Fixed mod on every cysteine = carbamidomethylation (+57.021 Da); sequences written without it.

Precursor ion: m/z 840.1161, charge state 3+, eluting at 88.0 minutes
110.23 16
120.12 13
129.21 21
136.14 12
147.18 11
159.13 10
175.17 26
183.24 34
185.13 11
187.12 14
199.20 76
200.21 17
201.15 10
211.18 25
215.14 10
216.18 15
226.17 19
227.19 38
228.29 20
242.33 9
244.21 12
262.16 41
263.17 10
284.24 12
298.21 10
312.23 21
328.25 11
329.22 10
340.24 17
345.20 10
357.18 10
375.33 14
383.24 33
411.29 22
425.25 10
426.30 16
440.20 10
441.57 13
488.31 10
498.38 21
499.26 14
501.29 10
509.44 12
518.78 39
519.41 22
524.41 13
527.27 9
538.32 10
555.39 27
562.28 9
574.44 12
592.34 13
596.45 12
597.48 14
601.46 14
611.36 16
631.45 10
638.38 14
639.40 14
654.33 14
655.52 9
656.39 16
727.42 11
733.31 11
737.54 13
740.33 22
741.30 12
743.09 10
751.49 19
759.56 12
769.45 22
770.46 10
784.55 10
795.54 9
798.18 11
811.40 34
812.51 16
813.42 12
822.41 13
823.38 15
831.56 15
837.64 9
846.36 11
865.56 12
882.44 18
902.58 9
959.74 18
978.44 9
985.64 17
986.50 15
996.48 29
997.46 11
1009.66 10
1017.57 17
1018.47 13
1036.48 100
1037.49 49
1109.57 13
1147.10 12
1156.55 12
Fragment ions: 1036.48 = y9; 199.20 = a2; 1037.49 = y9 isotope; 518.78 = y9^2+; 227.19 = b2; 811.40 = y7; 383.24 = y3; 175.17 = y1; 740.33 = y6; 312.23 = y2; 498.38 = y4 or b9^2+; 882.44 = b8; 812.51 = y7 isotope; 110.23 = imm H; 611.36 = y5; 741.30 = y6 isotope; 538.32 = b5
Suggested sequence: IIPLTNETILNLM(+15.99)PQAEIDAHR, high, 99%
Modified residues: oxidation on M13; Calculated monoisotopic mass: 2517.3261 Da; Intensity explained: 32%; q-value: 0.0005; Observed mass: 2517.326 Da; Order taken from the database: P3-T5, N6-T8, I9-M13, P14-Q15, I18-D19

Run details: Sample conditions: organism: Salmonella enterica serovar Typhimurium; material: cells; medium: M9CA medium with glucose. The digestion used trypsin. Instrument: Orbitrap Fusion Lumos. The fragment scans are low resolution (about ±0.5 m/z).